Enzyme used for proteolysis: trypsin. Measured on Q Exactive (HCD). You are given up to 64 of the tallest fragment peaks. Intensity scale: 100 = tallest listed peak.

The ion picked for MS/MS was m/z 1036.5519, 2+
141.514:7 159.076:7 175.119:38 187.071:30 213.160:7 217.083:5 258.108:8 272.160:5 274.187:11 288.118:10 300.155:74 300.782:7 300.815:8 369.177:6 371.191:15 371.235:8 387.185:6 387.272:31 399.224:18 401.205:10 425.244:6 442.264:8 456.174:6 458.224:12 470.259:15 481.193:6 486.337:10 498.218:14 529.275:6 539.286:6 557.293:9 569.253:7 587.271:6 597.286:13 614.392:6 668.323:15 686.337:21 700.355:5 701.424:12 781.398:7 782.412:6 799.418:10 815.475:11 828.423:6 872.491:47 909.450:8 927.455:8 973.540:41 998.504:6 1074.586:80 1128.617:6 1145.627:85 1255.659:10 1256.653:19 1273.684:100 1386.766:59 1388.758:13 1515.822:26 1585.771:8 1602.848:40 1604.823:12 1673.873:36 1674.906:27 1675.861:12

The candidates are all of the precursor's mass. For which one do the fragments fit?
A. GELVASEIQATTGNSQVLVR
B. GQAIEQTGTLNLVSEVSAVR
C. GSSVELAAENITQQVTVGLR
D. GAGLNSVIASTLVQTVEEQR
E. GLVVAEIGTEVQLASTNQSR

(A)

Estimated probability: 0.99
Identified fragments:
mz,ion
159.08,a2
175.12,y1
187.07,b2
213.16,int LV
217.08,int SE
272.16,a3
274.19,y2
288.12,int ASE
300.16,b3
371.19,int EIQ
387.19,int VASE
387.27,y3
399.22,b4
401.21,int ASEI
442.26,a5
458.22,int SEIQ
470.26,b5
486.34,y4
539.29,b6-18
557.29,b6
614.39,y5
668.32,b7-18
686.34,b7
701.42,y6
781.40,b8-18
799.42,b8
815.48,y7
872.49,y8
973.54,y9
998.50,b10
1074.59,y10
1128.62,y11-17
1145.63,y11
1255.66,y12-18
1256.65,y12-17
1273.68,y12
1386.77,y13
1515.82,y14
1602.85,y15
1673.87,y16